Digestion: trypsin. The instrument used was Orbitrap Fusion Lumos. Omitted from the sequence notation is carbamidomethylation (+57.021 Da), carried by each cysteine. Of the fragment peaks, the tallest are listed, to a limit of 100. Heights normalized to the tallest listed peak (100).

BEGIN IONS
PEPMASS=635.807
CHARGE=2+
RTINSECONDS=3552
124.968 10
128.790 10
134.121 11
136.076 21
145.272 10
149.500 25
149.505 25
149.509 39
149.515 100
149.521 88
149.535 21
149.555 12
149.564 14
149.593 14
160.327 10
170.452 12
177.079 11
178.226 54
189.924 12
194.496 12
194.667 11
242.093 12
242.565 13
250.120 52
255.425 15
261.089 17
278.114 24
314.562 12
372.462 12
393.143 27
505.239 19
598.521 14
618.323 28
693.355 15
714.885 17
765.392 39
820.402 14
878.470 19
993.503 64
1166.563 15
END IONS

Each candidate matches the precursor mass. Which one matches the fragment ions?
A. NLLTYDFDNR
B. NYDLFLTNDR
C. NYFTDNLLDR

(B)
Ion matches (b and y): 0 for A, 7 for B and 2 for C.

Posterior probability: 0.99
Matched peaks: 505.239 (y4) | 618.323 (y5) | 765.392 (y6) | 878.470 (y7) | 993.503 (y8) | 278.114 (b2) | 393.143 (b3) | 261.089 (b2-NH3) | 250.120 (a2) | 136.076 (imm. Y)